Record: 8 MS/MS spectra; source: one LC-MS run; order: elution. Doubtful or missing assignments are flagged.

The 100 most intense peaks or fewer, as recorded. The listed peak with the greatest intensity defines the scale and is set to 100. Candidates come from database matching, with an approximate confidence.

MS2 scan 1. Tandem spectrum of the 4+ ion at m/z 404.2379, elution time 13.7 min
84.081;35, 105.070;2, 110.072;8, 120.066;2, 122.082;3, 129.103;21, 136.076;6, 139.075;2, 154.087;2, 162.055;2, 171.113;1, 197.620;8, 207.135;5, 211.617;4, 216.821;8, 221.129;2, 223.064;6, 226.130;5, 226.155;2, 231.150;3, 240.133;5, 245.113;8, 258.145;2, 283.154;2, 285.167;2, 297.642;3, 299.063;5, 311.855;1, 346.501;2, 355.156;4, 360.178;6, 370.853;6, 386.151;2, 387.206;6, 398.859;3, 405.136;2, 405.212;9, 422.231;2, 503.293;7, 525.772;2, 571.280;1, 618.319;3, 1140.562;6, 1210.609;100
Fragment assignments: no assignments
Putative IDs: no reliable match

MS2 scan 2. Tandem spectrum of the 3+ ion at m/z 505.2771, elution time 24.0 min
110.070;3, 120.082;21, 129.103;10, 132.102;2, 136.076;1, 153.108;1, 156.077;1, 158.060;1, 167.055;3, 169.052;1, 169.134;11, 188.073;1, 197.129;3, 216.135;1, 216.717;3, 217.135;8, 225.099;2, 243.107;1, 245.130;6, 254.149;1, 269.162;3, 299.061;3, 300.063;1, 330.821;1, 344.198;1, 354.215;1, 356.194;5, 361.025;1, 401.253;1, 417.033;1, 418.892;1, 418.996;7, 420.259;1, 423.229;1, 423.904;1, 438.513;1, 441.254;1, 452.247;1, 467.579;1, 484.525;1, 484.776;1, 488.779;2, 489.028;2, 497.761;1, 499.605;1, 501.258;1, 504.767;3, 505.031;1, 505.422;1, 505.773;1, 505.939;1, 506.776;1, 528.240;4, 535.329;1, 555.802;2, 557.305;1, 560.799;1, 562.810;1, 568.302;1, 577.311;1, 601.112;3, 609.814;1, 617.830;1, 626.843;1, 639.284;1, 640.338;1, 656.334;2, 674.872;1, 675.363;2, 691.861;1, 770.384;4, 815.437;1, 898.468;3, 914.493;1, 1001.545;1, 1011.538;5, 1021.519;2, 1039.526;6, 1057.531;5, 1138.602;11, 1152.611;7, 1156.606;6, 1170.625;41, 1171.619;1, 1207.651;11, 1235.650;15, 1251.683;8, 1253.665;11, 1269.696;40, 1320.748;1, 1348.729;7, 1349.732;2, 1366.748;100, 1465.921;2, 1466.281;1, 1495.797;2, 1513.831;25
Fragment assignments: y1 at 132.102 | y2 at 269.162 | y3 at 356.194 | y5 at 528.240 | y6 at 656.334 | y7 at 770.384 | y8 at 898.468 | y10++ at 557.305 | y11 at 1170.625 | y12 at 1269.696 | y12+++ at 423.904 | y13 at 1366.748 | b2 at 245.130 | b3 at 344.198 | b13++ at 691.861 | y11-H2O at 1152.611 | y12-H2O at 1251.683 | y12-NH3++ at 626.843 | y13-H2O at 1348.729 | y13-H2O++ at 674.872 | y13-NH3++ at 675.363 | a2 at 217.135 | p-NH3+++ at 499.605 | int PV-CO at 169.134 | int PV at 197.129 | int SK at 216.135 | int SH at 225.099 | int PVG at 254.149 | int GSKK at 401.253 | imm H at 110.070 | imm F at 120.082 | y11 13C at 1171.619 | y13-H2O 13C at 1349.732
Putative IDs:
* FPVGSKKNKGDSHL, 99%

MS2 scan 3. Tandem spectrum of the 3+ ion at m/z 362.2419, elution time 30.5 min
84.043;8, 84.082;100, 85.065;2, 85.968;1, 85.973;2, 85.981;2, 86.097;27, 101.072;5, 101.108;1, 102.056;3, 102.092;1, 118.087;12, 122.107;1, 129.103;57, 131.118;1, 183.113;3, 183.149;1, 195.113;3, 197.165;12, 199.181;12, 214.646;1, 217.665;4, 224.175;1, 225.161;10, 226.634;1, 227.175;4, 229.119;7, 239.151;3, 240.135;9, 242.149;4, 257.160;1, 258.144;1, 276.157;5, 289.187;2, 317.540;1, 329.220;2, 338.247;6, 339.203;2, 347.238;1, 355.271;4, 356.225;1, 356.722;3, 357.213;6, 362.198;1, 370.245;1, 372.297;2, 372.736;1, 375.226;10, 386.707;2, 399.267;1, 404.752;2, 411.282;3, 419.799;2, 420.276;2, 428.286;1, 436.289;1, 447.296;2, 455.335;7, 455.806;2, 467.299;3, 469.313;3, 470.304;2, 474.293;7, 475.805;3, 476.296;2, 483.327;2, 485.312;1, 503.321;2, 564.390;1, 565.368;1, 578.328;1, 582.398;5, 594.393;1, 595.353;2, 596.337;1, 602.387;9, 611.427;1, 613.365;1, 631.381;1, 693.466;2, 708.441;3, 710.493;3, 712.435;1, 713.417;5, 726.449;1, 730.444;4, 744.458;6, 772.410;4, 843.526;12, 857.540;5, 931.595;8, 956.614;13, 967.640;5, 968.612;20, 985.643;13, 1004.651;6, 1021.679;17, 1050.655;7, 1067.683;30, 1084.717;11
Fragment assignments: y1 at 118.087 | y3 at 375.226 | y4 at 503.321 | y8 at 956.614 | b2 at 257.160 | b3 at 356.225 | b4 at 469.313 | b5 at 582.398 | b6 at 710.493 | b7++ at 420.276 | b8 at 967.640 | y3-H2O at 357.213 | y4-H2O at 485.312 | y8-NH3++ at 470.304 | b2-H2O at 239.151 | b2-NH3 at 240.135 | b3-NH3 at 339.203 | b5-H2O at 564.390 | b5-NH3 at 565.368 | b6-NH3 at 693.466 | b6-NH3++ at 347.238 | b8-NH3++ at 475.805 | a1 at 101.108 | p at 1084.717 | imm E-H2O at 84.043 | imm K-NH3 at 84.082 | imm L/I at 86.097 | imm Q at 101.072 | imm E at 102.056
Putative IDs:
* KQVILKEKV, 98%

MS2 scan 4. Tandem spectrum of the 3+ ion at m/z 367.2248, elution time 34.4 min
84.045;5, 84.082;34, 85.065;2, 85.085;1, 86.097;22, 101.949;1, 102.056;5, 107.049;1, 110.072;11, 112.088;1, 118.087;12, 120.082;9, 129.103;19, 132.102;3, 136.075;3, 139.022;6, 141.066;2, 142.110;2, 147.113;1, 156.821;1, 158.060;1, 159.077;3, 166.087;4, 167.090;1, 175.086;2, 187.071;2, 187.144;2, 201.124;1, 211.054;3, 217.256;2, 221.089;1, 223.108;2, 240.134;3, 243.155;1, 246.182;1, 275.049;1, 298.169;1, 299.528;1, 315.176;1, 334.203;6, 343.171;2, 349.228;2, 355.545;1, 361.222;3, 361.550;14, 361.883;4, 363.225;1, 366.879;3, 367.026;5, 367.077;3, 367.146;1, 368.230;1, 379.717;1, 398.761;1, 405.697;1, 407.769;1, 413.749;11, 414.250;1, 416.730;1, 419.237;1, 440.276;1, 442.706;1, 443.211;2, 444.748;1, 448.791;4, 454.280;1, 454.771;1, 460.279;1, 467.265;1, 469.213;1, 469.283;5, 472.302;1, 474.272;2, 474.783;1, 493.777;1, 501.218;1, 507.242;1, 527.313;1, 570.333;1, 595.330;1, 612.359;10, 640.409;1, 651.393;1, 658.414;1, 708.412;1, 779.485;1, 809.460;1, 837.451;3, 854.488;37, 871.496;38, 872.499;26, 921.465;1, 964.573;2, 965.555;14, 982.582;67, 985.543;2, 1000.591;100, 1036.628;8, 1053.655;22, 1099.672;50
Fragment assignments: y1 at 118.087 | y2 at 246.182 | b2 at 187.071 | b3 at 343.171 | b5 at 612.359 | b6++ at 363.225 | b7 at 854.488 | b8 at 982.582 | y7-NH3++ at 448.791 | b5-NH3 at 595.330 | b5-NH3++ at 298.169 | b6-NH3 at 708.412 | b7-NH3 at 837.451 | b7-NH3++ at 419.237 | b8-H2O at 964.573 | b8-NH3 at 965.555 | a2 at 159.077 | a3 at 315.176 | p-H2O+++ at 361.222 | p-NH3+++ at 361.550 | imm E-H2O at 84.045 | imm K-NH3 at 84.082 | imm L/I at 86.097 | imm E at 102.056 | imm R-NH3 at 112.088 | imm K-NH3 13C at 85.085 | p-NH3+++ 13C at 361.883
Putative IDs:
* GERIRLEKV, 90%

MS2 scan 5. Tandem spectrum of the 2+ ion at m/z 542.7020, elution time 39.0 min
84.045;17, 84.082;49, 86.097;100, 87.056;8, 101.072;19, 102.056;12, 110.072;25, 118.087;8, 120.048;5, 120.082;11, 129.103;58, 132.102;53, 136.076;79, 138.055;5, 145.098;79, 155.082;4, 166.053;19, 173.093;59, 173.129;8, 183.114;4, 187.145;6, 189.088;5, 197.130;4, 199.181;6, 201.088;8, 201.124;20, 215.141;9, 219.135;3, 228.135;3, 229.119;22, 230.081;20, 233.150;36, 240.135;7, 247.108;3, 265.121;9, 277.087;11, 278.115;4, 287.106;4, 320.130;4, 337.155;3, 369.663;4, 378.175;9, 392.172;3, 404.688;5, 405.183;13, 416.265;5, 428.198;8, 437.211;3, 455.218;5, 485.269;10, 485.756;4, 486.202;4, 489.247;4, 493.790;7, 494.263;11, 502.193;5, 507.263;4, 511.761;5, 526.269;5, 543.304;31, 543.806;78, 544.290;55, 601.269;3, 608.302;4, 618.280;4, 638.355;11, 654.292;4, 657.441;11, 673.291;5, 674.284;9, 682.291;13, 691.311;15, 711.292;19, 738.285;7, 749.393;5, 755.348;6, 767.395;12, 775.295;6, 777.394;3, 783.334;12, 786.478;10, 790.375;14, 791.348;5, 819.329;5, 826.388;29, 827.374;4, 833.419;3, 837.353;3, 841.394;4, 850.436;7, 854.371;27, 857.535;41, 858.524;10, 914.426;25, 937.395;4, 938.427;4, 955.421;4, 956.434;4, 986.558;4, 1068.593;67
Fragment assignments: no assignments
Putative IDs: unidentified

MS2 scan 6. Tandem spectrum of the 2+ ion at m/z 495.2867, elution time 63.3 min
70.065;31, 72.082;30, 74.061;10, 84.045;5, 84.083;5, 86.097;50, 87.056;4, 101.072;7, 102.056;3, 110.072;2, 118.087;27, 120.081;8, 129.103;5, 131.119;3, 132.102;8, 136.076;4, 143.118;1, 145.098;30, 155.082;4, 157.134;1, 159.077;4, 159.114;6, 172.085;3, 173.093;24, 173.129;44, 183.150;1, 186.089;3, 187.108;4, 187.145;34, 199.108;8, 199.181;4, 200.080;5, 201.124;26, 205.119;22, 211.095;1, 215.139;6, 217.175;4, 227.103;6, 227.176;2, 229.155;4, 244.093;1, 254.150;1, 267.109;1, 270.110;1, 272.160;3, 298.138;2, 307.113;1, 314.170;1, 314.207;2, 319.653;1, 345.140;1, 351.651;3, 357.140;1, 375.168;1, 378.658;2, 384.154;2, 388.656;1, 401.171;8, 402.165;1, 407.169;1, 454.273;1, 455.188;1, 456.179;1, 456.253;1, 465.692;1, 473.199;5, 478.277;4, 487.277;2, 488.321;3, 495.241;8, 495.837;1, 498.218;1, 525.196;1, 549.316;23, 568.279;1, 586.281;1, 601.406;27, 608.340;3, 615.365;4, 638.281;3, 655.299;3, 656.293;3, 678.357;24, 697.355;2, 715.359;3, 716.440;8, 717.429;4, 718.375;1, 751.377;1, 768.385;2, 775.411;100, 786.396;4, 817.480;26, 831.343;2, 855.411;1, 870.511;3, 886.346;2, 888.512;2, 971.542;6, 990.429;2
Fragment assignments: y1 at 132.102 | y4 at 488.321 | y5 at 601.406 | y7 at 817.480 | y8 at 888.512 | b2 at 173.093 | y2-H2O at 215.139 | y3-H2O at 314.207 | y8-H2O at 870.511 | b2-H2O at 155.082 | a1 at 74.061 | a2 at 145.098 | imm V at 72.082 | imm L/I at 86.097
Putative IDs:
* TATDIRVTL, 95%

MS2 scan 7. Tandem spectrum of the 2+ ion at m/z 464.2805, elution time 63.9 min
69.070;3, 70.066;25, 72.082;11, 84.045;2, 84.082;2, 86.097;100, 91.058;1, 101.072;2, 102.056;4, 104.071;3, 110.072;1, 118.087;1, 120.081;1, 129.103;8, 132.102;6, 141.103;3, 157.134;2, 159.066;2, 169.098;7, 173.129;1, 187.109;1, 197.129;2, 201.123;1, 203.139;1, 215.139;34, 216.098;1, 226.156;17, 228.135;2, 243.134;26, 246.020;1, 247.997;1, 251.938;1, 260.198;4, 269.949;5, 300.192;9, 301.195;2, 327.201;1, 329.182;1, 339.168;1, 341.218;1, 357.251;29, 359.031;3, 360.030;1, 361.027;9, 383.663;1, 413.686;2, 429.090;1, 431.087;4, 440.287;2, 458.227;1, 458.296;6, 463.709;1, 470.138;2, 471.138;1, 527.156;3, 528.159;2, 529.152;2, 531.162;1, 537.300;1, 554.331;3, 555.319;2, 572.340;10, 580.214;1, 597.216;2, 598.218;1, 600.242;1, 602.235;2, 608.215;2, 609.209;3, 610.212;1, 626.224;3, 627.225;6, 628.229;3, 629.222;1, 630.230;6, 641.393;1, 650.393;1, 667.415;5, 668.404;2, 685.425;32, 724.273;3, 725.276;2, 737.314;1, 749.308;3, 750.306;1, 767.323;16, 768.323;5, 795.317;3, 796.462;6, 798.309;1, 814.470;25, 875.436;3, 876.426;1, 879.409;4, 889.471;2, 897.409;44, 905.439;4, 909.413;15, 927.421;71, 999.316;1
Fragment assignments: y1 at 132.102 | y2 at 260.198 | y3 at 357.251 | y4 at 458.296 | y5 at 572.340 | y6 at 685.425 | y7 at 814.470 | b2 at 243.134 | b7 at 796.462 | y4-H2O at 440.287 | y5-H2O at 554.331 | y5-NH3 at 555.319 | y6-H2O at 667.415 | y6-NH3 at 668.404 | a2 at 215.139 | int NT at 216.098 | int PK at 226.156 | int IN at 228.135 | int TPK at 327.201 | int INT at 329.182 | int EINT at 458.227 | imm P at 70.066 | imm E-H2O at 84.045 | imm K-NH3 at 84.082 | imm L/I at 86.097 | imm E at 102.056
Putative IDs:
* IEINTPKI, 99%

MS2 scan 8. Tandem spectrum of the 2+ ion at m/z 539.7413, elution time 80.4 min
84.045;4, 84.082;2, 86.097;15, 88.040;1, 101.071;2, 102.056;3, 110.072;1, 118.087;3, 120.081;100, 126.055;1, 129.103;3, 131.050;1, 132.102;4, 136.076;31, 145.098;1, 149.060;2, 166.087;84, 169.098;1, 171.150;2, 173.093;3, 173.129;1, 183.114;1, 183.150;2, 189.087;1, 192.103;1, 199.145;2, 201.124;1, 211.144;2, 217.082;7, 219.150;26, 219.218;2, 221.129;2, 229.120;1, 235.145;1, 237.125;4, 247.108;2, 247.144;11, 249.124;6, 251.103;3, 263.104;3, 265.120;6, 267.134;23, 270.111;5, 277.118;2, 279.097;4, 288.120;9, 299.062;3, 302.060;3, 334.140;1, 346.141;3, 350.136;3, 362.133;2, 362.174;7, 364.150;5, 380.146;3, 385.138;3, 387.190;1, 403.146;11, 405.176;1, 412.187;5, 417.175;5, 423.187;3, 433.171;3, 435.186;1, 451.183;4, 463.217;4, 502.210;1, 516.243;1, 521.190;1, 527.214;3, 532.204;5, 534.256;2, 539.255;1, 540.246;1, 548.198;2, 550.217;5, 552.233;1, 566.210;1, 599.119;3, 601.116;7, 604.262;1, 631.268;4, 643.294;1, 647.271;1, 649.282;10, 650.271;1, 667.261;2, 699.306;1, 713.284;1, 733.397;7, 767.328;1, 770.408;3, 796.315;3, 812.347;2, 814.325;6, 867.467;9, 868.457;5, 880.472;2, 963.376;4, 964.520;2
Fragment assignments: no assignments
Putative IDs: no peptide assigned

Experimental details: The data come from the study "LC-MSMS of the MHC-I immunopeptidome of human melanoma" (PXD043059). Origin (species): Homo sapiens. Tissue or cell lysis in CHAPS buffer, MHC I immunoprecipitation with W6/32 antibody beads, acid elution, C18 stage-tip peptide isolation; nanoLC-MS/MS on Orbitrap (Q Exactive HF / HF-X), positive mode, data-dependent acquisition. Conditions of this sample: extract: MHC class I immunoprecipitated peptides. Protease digestion: not performed.